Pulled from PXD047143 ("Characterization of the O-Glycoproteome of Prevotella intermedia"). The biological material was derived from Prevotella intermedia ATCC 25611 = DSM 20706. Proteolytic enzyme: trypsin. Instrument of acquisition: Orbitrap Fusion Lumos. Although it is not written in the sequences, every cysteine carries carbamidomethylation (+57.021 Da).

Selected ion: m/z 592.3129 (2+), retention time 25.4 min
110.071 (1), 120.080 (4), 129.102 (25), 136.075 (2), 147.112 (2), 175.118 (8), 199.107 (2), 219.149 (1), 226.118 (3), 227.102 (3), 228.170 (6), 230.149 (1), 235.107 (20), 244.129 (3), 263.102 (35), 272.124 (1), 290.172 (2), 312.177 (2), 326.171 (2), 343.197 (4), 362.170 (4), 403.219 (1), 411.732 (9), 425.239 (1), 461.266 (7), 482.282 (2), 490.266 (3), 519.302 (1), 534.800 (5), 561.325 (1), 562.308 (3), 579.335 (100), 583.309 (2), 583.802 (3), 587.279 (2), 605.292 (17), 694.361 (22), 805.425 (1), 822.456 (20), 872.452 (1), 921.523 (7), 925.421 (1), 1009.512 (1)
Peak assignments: 110.071 -> immonium H, 120.080 -> immonium F, 175.118 -> y1, 228.170 -> int(VK), 235.107 -> a2, 244.129 -> int(KD), 263.102 -> b2, 290.172 -> y5²⁺, 312.177 -> y2, 343.197 -> int(VKD), 362.170 -> b3, 403.219 -> y7-NH3²⁺, 411.732 -> y7²⁺, 461.266 -> y8²⁺, 482.282 -> y4, 490.266 -> b4, 534.800 -> y9²⁺, 562.308 -> y5-NH3, 579.335 -> y5, 583.309 -> prec-H2O²⁺, 583.802 -> prec-NH3²⁺, 587.279 -> b5-H2O, 605.292 -> b5, 694.361 -> y6, 805.425 -> y7-NH3, 822.456 -> y7, 872.452 -> b8, 921.523 -> y8, 1009.512 -> b9
Hits:
#1 DFVKDPGLHR [high]
Error: -2.8 ppm
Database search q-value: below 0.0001
Neutral mass: 1182.611 Da
Residues the ladder does not order: G7-L8